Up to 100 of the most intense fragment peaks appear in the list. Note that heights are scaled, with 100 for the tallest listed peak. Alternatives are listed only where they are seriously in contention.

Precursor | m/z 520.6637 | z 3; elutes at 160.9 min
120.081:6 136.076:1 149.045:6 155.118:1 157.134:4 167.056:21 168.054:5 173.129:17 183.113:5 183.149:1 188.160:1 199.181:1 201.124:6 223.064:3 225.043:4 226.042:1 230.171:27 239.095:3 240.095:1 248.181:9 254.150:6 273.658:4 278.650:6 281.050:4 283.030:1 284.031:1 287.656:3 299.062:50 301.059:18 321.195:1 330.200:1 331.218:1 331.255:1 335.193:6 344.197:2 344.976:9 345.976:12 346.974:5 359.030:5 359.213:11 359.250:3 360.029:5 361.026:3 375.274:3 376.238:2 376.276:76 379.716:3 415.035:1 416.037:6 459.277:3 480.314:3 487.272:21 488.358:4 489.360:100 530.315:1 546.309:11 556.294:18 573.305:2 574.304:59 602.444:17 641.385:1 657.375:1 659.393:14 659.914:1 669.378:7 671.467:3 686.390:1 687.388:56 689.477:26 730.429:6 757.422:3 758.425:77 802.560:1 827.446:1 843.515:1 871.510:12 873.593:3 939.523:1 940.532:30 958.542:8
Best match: (+229.16)-EQSLALSILK(+229.16) (confident)
Molecular formula: C65[13C]8H128N14[15N]2O20; Monoisotopic mass: 1558.9700 Da; Cleavages seen: 9 of 9; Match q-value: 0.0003; Protein: Serine-protein kinase ATM (ATM, Q13315); Position in protein: 2304-2313; Protein's organism: Homo sapiens; Residues the ladder does not order: none
Peak identities:
  376.276 y1+
  489.360 y2+
  602.444 y3+
  689.477 y4+
  802.560 y5+
  873.593 y6+
  359.213 b1+
  487.272 b2+
  574.304 b3+
  687.388 b4+
  758.425 b5+
  871.510 b6+
  958.542 b7+
  359.250 y1-NH3+
  671.467 y4-H2O+
  556.294 b3-H2O+
  669.378 b4-H2O+
  940.532 b7-H2O+
  331.218 a1+
  459.277 a2+
  546.309 a3+
  659.393 a4+
  730.429 a5+
  843.515 a6+
  173.129 internal SL-CO
  183.113 internal SL-H2O
  201.124 internal SL
  230.171 intact tag

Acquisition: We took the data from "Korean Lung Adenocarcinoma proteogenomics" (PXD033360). Origin (species): Homo sapiens. Experimental condition: material: lung tissue; clinical group: never-smoker lung adenocarcinoma without EGFR or ALK alteration; extract: tryptic peptides, high-pH reversed-phase fraction, global proteome; fraction: 12. The sample was digested using trypsin. Instrument: Q Exactive (fragmentation by HCD).